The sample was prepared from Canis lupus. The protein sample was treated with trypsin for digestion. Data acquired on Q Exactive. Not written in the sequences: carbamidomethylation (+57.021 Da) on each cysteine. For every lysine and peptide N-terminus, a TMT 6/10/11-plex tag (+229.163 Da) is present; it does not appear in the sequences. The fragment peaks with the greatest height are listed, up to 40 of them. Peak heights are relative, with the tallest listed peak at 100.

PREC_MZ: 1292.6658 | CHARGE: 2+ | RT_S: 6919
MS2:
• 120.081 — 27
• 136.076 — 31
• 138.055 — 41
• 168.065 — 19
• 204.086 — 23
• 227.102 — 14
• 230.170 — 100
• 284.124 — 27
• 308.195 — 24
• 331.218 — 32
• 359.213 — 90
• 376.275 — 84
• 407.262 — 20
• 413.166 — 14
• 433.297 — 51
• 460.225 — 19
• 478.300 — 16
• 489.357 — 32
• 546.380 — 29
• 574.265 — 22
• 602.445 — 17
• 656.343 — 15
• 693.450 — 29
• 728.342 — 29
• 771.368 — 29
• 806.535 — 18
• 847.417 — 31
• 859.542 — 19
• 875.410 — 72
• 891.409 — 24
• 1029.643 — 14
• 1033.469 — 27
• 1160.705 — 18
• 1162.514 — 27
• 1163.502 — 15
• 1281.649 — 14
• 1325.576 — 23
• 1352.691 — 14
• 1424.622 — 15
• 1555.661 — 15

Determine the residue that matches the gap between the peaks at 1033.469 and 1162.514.
The gap is 129.045, which matches glutamate (E), residue mass 129.043.

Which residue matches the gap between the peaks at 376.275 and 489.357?
The gap is 113.082, which matches leucine or isoleucine (L/I), residue mass 113.084.

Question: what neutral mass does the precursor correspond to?
The value is 2583.317 Da, the product of (m/z − 1.00728) and 2.

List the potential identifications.
EPAEDFDEYVMAVEQIIK
How sure: near certain

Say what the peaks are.
120.081 = imm. F | 136.076 = imm. Y | 230.170 = whole tag | 331.218 = a1 | 359.213 = b1 | 376.275 = y1 | 413.166 = int PAED | 489.357 = y2 | 602.445 = y3 | 656.343 = b4 | 771.368 = b5 | 859.542 = y5 | 1029.643 = y7 | 1033.469 = b7 | 1160.705 = y8 | 1162.514 = b8 | 1325.576 = b9 | 1424.622 = b10 | 1555.661 = b11

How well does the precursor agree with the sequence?
Compared with the calculated m/z (1292.6665), the error amounts to -0.5 ppm.

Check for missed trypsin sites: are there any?
No missed sites.

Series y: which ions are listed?
y1, y2, y3, y5, y7 and y8.

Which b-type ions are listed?
b1, b4, b5, b7, b8, b9, b10 and b11.